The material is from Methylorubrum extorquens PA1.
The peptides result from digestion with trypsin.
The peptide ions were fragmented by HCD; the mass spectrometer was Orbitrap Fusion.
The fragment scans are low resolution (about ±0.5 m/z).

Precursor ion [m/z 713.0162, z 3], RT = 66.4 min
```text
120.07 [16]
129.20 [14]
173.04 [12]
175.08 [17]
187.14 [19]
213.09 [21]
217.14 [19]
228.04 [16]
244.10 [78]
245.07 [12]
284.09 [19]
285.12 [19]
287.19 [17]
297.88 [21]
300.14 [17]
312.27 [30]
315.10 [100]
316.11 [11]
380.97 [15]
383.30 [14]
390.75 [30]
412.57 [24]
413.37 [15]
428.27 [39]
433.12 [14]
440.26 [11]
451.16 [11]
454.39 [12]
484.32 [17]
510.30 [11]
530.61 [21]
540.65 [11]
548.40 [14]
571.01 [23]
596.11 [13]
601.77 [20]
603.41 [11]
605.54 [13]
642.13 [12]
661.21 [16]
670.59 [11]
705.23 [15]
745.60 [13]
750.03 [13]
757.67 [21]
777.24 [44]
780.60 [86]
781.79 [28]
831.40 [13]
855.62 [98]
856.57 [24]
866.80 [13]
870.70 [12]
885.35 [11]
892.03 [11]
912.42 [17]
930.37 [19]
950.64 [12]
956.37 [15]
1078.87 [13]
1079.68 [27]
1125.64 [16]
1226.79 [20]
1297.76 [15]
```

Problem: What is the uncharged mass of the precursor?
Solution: First m/z − 1.00728, then × 3: 2136.027 Da.

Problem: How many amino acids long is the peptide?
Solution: A total of 22 residues.

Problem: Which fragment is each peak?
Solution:
315.10 b4
855.62 y17(2+)
780.60 y8
244.10 b3
428.27 b5
390.75 y8(2+)
781.79 y8+i
1079.68 y11
571.01 y17(3+)
1226.79 y12
187.14 b2
175.08 y1
287.19 a4
912.42 y18(2+)
120.07 imm. F
1297.76 y13
950.64 y10
670.59 b14-18(2+)
440.26 y9(2+)
540.65 y11(2+)

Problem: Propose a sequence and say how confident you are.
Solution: DAGALPDAEAFEAVPGHGVSAR (very high)